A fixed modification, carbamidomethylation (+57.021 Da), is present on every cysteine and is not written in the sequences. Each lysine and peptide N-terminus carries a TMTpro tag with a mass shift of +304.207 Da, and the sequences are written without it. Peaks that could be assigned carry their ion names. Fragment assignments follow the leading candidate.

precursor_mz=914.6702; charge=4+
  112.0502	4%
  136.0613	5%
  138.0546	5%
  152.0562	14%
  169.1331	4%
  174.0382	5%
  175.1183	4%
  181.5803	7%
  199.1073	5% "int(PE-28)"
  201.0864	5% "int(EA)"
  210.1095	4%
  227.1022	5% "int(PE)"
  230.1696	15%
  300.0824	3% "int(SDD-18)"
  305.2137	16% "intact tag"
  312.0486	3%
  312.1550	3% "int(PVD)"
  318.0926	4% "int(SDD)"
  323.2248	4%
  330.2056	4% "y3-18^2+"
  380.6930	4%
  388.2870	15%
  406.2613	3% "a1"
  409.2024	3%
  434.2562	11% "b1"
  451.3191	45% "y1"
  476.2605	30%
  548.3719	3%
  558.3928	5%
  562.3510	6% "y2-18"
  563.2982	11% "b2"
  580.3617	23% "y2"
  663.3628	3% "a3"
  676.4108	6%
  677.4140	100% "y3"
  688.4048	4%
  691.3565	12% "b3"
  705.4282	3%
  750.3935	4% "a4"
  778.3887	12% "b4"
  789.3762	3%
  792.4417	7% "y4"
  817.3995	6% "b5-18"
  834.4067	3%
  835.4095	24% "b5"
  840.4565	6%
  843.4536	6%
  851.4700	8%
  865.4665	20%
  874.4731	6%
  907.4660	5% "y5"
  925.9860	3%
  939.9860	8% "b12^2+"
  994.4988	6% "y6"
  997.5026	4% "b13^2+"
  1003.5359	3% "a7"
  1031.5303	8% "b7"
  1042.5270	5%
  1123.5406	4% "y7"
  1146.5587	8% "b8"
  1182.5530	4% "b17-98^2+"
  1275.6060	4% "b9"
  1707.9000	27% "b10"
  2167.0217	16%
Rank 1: EEQSGPVDEKGNDS(ph)DGEAESDDPEK (prob. 0.99)
Modifications: phosphorylation on S14; Formula: C128[13C]21H235N32[15N]6O65P; Theoretical neutral mass: 3654.6516 Da; Bond coverage: 18 of 24; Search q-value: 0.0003; Stretches of unproven order: P6-V7, G11-N12, S14-A18

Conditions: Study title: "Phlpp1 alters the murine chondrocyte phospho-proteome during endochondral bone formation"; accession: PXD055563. The material is from Mus musculus. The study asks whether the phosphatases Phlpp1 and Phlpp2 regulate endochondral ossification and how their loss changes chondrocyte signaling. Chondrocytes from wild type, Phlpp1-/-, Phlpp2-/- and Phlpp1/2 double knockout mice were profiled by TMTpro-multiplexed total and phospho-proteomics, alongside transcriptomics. Experimental condition: material: chondrocytes; extract: phosphopeptide enriched (Fe-NTA); fraction: 02. Enzyme used for proteolysis: trypsin. Measurements were performed with Orbitrap Fusion Lumos as the instrument.